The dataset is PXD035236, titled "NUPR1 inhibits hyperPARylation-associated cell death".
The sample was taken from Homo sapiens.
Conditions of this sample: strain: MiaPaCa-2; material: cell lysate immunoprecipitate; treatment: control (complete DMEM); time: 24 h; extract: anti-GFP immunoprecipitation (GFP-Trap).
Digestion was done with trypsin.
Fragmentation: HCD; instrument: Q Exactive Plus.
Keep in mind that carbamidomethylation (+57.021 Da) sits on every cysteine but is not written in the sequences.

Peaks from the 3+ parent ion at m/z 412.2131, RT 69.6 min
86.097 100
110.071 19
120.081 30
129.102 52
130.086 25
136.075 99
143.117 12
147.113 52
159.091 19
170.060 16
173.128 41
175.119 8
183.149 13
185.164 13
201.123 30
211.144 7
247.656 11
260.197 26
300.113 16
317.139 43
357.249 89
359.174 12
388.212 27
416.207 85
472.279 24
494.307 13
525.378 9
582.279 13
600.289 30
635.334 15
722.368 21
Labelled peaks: 147.113 is y1, 260.197 is y2, 357.249 is y3, 472.279 is y4, 635.334 is y5, 722.368 is y6, 317.139 is b2, 416.207 is b3, 600.289 is b5, 129.102 is y1-H2O, 130.086 is y1-NH3, 300.113 is b2-NH3, 582.279 is b5-H2O, 388.212 is a3, 183.149 is internal PL-CO, 211.144 is internal PL, 86.097 is Imm-L/I, 136.075 is Imm-Y
Best hit: CRVPSYDPLK
Conf.: 0.99
Modified residues: only the fixed ones
Molecular formula: C54H87N15O16S
Theoretical neutral mass: 1233.6176 Da
Error: -0.1 ppm
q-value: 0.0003
From protein: 5'-nucleotidase (NT5E, P21589)
Location: 479-488
Observed mass: 1233.617 Da
Order taken from the database: C1-R2